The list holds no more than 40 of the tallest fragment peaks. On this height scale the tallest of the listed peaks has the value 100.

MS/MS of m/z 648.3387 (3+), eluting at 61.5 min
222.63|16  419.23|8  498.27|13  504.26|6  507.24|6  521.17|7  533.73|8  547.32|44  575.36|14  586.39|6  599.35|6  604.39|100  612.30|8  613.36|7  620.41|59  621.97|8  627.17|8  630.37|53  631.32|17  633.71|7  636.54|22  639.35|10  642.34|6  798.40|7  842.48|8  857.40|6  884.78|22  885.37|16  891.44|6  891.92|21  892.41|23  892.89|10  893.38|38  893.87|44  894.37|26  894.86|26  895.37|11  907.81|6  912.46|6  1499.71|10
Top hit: (+304.21)-YGSWNTASGVGDLRR, 0.90
Modified residues: a TMTpro tag on the N-terminus
Precursor error: -2.0 ppm
Share of listed intensity explained: 14%
Taxon: Streptomyces formicae
Neutral mass: 1941.994 Da
Order not fixed by the main ion series: Y1-S3, T6-S8, G9-D12, L13-R14
Marked peaks:
222.63,y3^2
533.73,b7-H2O^2
586.39,b8^2
599.35,y5-NH3
612.30,b3
642.34,parent-H2O^3
798.40,b4
842.48,y8-NH3
884.78,b14^2
912.46,b5
1499.71,b12

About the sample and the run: The sample originates from Streptomyces formicae. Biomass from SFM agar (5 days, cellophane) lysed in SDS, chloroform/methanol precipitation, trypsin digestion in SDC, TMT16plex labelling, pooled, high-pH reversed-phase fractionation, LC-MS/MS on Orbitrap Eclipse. Experimental condition: material: whole-cell biomass; medium: SFM agar; time: 5 days growth. The protease here was trypsin. Fragmentation by CID; spectra measured on Orbitrap Eclipse. Expect fragment mass errors of up to 0.5 m/z.